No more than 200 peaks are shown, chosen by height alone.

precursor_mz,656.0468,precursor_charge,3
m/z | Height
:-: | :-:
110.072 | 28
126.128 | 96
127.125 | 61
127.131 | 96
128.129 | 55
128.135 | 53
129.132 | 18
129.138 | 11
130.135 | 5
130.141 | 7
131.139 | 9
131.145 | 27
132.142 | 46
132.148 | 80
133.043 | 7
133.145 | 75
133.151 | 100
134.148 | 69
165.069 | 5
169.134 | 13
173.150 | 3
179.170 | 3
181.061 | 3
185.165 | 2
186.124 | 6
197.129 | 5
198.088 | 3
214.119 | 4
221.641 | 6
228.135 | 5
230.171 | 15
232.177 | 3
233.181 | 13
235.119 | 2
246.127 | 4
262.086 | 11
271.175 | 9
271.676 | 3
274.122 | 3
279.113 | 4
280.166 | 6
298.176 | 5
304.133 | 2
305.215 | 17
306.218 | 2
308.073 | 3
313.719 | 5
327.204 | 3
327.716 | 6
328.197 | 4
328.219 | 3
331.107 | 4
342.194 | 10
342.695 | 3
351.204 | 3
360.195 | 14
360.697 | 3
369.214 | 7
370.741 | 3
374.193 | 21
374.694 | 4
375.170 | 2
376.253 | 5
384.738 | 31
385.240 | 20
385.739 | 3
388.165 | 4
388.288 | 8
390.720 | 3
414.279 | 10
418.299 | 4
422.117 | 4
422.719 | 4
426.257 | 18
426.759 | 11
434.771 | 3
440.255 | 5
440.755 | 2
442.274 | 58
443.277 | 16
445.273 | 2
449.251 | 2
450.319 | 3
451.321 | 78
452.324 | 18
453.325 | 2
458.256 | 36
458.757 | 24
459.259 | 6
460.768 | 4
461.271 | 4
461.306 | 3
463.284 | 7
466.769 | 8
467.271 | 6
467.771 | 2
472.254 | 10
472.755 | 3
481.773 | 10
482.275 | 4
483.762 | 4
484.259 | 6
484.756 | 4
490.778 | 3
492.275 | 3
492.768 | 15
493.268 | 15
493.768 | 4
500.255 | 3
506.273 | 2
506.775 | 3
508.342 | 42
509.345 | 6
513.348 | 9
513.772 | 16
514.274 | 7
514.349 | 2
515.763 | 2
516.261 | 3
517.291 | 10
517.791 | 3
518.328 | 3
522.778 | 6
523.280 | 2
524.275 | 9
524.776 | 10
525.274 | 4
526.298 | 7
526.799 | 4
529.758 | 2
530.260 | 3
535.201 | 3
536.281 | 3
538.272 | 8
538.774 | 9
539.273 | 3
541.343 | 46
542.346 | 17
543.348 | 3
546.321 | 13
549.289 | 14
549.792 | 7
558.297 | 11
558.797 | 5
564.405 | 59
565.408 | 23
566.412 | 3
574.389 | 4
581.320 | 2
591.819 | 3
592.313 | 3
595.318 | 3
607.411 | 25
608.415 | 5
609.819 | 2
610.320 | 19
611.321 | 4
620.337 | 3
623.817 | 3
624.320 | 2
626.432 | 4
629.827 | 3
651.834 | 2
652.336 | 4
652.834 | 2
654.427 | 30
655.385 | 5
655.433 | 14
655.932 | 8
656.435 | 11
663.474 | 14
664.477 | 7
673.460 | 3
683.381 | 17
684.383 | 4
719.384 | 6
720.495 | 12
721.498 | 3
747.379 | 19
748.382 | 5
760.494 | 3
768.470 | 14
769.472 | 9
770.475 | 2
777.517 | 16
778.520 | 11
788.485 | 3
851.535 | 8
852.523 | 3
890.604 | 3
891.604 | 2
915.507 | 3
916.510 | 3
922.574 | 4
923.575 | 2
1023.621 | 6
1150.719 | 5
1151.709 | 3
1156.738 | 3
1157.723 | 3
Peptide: [TMTpro]-ASM[Oxidation]HPVTAMLVGK[TMTpro]
Assignment confidence: 0.90
Modifications: a TMTpro tag on the N-terminus, oxidation on M3 and a TMTpro tag on K13
Molecular formula: C74[13C]14H150N18[15N]4O23S2
Theoretical neutral mass: 1965.1037 Da
Share of listed intensity explained: 56%
Bonds covered: 12 of 12
Source protein: Leukotriene A-4 hydrolase (LTA4H, P09960)
Protein positions: 594-606
Protein's organism: Homo sapiens
Explained peaks: imm. H = 110.072, reporter ion = 126.128, reporter ion = 127.125, reporter ion = 127.131, reporter ion = 128.129, reporter ion = 128.135, reporter ion = 129.132, reporter ion = 129.138, reporter ion = 130.135, reporter ion = 130.141, reporter ion = 131.139, reporter ion = 131.145, reporter ion = 132.142, reporter ion = 132.148, reporter ion = 133.145, reporter ion = 133.151, reporter ion = 134.148, int PVT-H2O = 280.166, int PVT = 298.176, int TAM = 304.133, tag ion = 305.215, tag ion iso1 = 306.218, int PVTA = 369.214, b4²⁺ = 374.193, b4²⁺ iso1 = 374.694, b1 = 376.253, b5²⁺ = 422.719, b2-H2O = 445.273, y1 = 451.321, y1 iso1 = 452.324, y1 iso2 = 453.325, b2 = 463.284, b6²⁺ = 472.254, b6²⁺ iso1 = 472.755, int PVTAM = 500.255, y2 = 508.342, y2 iso1 = 509.345, b7-H2O²⁺ = 513.772, b7-H2O²⁺ iso1 = 514.274, b7²⁺ = 522.778, b7²⁺ iso1 = 523.280, b3-CH4SO = 546.321, b8-H2O²⁺ = 549.289, b8-H2O²⁺ iso1 = 549.792, b8²⁺ = 558.297, b8²⁺ iso1 = 558.797, b3-H2O = 592.313, y3 = 607.411, y3 iso1 = 608.415, b3 = 610.320, b3 iso1 = 611.321, b9²⁺ = 623.817, b9²⁺ iso1 = 624.320, b4-CH4SO = 683.381, b4-CH4SO iso1 = 684.383, a4 = 719.384, y4 = 720.495, y4 iso1 = 721.498, b4 = 747.379, b4 iso1 = 748.382, y5 = 851.535, y6 = 922.574, y6 iso1 = 923.575, y7 = 1023.621

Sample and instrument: The biological material was derived from Homo sapiens. Conditions of this sample: material: cells; health: childhood B cell precursor acute lymphoblastic leukemia; extract: soluble protein after heat treatment; fraction: 56. The protein sample was treated with trypsin for digestion. Fragmentation: HCD; instrument: Q Exactive HF.